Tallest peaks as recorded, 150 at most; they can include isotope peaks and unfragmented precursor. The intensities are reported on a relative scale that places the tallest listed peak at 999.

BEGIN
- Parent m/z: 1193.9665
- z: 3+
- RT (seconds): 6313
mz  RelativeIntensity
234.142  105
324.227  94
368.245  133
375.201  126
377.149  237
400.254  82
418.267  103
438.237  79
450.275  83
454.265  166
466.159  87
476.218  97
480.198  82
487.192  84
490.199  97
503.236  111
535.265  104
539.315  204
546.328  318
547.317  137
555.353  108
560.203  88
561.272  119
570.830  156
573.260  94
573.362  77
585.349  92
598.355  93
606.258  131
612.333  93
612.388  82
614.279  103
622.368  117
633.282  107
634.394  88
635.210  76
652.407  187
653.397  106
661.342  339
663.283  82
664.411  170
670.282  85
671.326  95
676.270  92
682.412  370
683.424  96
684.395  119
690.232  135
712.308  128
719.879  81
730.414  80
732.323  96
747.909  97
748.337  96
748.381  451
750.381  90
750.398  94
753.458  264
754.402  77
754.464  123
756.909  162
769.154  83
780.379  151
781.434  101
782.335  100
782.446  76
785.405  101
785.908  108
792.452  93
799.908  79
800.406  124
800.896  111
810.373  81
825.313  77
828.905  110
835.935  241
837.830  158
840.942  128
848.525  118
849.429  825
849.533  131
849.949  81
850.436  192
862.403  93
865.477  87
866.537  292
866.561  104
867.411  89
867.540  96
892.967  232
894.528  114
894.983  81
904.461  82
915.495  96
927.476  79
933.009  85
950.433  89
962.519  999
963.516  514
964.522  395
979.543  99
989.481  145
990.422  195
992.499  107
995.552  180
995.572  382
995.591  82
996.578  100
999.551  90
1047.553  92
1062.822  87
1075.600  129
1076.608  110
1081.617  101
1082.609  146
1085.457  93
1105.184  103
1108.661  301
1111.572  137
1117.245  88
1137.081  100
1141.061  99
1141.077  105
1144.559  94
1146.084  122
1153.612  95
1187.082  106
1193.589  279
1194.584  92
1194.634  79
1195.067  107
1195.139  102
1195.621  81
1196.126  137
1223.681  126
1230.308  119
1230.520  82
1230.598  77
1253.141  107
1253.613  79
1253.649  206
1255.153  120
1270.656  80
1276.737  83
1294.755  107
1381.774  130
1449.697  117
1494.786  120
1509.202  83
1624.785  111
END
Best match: unidentified
Neutral mass: 3578.878 Da

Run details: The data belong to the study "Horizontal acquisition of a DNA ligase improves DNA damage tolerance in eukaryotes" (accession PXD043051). The origin of the sample is Adineta vaga. The sample was digested using trypsin. Which instrument? timsTOF Pro.